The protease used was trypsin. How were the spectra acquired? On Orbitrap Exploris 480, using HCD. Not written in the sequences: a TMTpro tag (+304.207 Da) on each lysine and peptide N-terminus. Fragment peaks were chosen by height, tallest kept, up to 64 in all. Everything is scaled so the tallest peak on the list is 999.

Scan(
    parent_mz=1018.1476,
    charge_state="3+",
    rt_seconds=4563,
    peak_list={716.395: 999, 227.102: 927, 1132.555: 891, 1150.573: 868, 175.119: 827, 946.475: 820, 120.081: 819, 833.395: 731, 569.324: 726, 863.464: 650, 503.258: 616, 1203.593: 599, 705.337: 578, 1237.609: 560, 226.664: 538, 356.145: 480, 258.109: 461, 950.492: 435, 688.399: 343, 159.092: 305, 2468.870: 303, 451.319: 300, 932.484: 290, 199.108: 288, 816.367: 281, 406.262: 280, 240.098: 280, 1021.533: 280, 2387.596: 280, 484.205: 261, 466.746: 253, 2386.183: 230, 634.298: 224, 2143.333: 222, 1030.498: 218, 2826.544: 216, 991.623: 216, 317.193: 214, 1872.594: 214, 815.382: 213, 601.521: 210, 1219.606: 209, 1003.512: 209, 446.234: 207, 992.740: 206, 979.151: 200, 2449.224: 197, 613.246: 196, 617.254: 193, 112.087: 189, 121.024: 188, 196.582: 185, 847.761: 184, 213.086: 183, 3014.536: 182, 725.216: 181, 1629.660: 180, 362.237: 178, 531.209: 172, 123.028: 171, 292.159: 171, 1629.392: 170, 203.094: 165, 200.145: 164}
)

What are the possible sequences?
TYFFSAESPEEQEAWIQAMGEAAR (almost certain, 99%)

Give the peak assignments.
716.395 -> b3; 227.102 -> int(PE); 1132.555 -> y10; 1150.573 -> b7; 175.119 -> y1; 946.475 -> y9; 120.081 -> immonium F; 833.395 -> y8; 569.324 -> b2; 863.464 -> b4; 503.258 -> y5; 1203.593 -> y11; 705.337 -> y7; 1237.609 -> b8; 356.145 -> int(PEE); 258.109 -> int(EQ); 950.492 -> b5; 688.399 -> a3; 159.092 -> immonium W; 932.484 -> b5-H2O; 199.108 -> int(PE-CO); 816.367 -> y8-NH3; 406.262 -> b1; 240.098 -> int(EQ-H2O); 1021.533 -> b6; 484.205 -> int(PEEQ); 634.298 -> y6; 317.193 -> y3; 815.382 -> y8-H2O; 1219.606 -> b8-H2O; 1003.512 -> b6-H2O; 446.234 -> y4; 613.246 -> int(PEEQE); 112.087 -> immonium R-NH3

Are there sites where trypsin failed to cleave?
Zero.

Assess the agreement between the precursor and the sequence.
theoretical_mz=1018.1488; error=-1.2 ppm.

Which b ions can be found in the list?
b1, b2, b3, b4, b5, b6, b7 and b8.

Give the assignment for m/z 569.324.
Ion: b2. m/z: 569.324. Corresponds to the first 2 residues (TY), charge 1+.